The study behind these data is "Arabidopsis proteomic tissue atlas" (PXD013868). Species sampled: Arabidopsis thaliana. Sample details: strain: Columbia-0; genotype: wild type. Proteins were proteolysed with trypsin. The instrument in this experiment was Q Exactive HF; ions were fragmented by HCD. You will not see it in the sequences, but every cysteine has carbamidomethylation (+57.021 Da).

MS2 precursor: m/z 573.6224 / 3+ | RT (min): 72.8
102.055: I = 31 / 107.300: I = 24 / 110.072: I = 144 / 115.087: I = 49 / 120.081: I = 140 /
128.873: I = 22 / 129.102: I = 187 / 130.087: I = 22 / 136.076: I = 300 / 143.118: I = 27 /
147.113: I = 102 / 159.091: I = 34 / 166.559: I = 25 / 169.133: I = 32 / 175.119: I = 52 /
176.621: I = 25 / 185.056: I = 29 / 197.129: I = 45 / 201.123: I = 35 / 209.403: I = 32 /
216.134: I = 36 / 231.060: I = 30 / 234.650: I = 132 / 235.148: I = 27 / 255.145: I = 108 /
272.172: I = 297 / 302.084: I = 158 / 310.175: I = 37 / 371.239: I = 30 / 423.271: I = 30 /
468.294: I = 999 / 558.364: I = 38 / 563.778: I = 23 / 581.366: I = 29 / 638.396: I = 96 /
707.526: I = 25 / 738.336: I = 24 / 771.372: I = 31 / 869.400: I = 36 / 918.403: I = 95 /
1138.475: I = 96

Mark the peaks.
175.119 [y1 +R] | 272.172 [y2 +P] | 371.239 [y3 +V] | 468.294 [y4 +P] | 234.650 [y4²⁺] | 638.396 [y6 +GI] | 771.372 [b6] | 918.403 [b7 +M(ox)] | 1138.475 [b9 +YG] | 255.145 [y2-NH3] | 235.148 [a2] | 169.133 [internal PV-CO] | 197.129 [internal PV] | 102.055 [imm E] | 110.072 [imm H] | 136.076 [imm Y]

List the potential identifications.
{"VYEHLEM(ox)YGIPVPR": "99%"}

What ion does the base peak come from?
You are looking at y4 at m/z 468.294, which corresponds to the last 4 residues (PVPR), charge 1+.